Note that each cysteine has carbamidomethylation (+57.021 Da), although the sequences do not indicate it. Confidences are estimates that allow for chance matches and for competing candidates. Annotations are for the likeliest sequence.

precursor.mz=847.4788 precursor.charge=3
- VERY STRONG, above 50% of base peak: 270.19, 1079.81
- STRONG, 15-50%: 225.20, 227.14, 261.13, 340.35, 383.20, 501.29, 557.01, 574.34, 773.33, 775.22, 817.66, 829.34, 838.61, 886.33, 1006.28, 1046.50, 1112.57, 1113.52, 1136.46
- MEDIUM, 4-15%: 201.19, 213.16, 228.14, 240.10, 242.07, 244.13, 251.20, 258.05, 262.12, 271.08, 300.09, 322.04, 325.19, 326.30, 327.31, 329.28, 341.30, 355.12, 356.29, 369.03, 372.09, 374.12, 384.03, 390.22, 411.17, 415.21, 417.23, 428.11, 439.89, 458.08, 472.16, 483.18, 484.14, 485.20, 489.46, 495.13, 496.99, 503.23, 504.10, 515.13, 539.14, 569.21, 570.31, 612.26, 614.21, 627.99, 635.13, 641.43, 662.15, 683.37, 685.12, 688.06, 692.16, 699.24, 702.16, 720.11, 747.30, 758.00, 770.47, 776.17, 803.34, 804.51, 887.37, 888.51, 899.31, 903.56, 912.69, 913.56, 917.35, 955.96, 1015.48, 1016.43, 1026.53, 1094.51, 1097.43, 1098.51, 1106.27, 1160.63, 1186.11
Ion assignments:
- 390.22: y3
- 503.23: y4
- 574.34: y5
- 702.16: y6
- 773.33: y7
- 886.33: y8
- 1015.48: y9
- 1112.57: y10
- 557.01: y10(2+)
- 817.66: y15(2+)
- 1006.28: y18(2+)
- 1079.81: y19(2+)
- 1136.46: y20(2+)
- 270.19: b3
- 383.20: b4
- 372.09: y3-H2O
- 683.37: y13-H2O(2+)
- 1026.53: b9-H2O
- 242.07: a3
- 887.37: y8+i
- 1113.52: y10+i
Sequence: GLVLFTYLHLAAEPELAQALKDK (confidence 99%)
PTMs: none; Chemical formula: C119H190N28O33; Precursor mass error: +3.8 ppm; From protein: Alanine dehydrogenase (ald, Q08352); Position in protein: 87-109; Observed mass: 2539.415 Da

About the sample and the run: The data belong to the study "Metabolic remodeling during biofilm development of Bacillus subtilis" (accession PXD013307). The origin of the sample is Bacillus subtilis subsp. subtilis NCIB 3610 = ATCC 6051 = DSM 10. Sample details: strain: NCIB 3610; material: pellicle biofilm cells; time: 32 h. The digest was prepared with trypsin. Fragmentation used: HCD. Fragments were measured at unit resolution, so match them within 0.5 m/z.